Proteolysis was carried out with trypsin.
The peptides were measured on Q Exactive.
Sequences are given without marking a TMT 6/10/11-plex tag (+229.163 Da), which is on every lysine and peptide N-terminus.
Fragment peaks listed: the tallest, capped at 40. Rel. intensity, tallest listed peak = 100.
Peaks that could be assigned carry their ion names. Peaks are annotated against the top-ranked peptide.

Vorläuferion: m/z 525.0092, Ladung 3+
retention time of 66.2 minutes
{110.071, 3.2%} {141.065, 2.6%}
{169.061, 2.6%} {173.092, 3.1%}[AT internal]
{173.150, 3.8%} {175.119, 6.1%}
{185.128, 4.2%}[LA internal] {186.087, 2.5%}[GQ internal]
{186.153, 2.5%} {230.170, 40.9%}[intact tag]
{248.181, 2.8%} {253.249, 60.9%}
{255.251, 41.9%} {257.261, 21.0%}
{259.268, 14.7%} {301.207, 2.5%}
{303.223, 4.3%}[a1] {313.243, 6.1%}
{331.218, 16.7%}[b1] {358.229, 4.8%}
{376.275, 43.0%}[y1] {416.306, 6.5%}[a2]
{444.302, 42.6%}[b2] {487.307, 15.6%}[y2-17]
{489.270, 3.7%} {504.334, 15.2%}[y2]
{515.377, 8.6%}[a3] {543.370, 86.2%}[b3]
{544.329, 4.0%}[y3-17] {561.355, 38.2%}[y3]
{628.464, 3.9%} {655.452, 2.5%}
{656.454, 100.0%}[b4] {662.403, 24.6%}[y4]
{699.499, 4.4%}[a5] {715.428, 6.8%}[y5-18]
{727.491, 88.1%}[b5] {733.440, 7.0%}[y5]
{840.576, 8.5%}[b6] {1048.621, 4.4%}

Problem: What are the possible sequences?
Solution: TIVLALATGQK - confident

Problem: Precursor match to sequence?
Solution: The calculated m/z is 525.0078, so the error is +2.6 ppm.